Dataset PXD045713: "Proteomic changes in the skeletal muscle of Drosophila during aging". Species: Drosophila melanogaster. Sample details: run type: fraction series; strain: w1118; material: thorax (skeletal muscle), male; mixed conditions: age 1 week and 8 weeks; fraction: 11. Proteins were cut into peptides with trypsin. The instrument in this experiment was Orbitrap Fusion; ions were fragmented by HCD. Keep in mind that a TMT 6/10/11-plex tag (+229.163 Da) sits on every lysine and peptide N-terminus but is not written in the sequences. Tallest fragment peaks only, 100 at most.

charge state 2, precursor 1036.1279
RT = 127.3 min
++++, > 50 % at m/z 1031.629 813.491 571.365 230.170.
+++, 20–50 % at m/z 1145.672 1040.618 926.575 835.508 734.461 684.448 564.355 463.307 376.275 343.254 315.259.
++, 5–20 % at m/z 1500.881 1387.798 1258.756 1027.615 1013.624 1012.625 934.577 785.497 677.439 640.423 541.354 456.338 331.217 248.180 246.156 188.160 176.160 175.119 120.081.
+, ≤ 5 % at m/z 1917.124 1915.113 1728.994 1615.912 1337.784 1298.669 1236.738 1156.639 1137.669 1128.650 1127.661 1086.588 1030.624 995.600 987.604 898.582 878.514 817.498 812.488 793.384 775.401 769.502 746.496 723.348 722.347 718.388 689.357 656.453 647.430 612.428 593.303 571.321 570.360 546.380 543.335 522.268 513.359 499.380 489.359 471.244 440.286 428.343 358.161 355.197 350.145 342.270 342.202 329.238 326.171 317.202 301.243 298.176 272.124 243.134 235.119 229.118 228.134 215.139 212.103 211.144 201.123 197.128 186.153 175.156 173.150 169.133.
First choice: IIDLEINPVTGLTSK [firm]
Molecular formula: C88[13C]8H165N19[15N]2O28 | Monoisotopic mass: 2070.2342 Da | Mass error: +3.4 ppm | Bonds covered: 14 of 14 | Neutral mass: 2070.241 Da | Order taken from the database: none
Matched peaks: 376.275 [y1]; 463.307 [y2]; 564.355 [y3]; 677.439 [y4]; 734.461 [y5]; 835.508 [y6]; 934.577 [y7]; 1031.629 [y8]; 1145.672 [y9]; 1258.756 [y10]; 1387.798 [y11]; 1500.881 [y12]; 1615.912 [y13]; 1728.994 [y14]; 343.254 [b1]; 456.338 [b2]; 571.365 [b3]; 684.448 [b4]; 813.491 [b5]; 926.575 [b6]; 1040.618 [b7]; 1137.669 [b8]; 1236.738 [b9]; 1337.784 [b10]; 817.498 [y6-H2O]; 1013.624 [y8-H2O]; 1127.661 [y9-H2O]; 1128.650 [y9-NH3]; 315.259 [a1]; 428.343 [a2]; 656.453 [a4]; 785.497 [a5]; 898.582 [a6]; 1012.625 [a7]; 1027.615 [p-NH3(2+)]; 169.133 [int(PV-CO)]; 197.128 [int(PV)]; 201.123 [int(VT)]; 212.103 [int(NP)]; 215.139 [int(LT)]; 228.134 [int(IN)]; 229.118 [int(ID)]; 243.134 [int(LE)]; 298.176 [int(PVT)]; 342.202 [int(IDL)]; 355.197 [int(PVTG)]; 358.161 [int(DLE)]; 471.244 [int(IDLE)]; 230.170 [tag ion]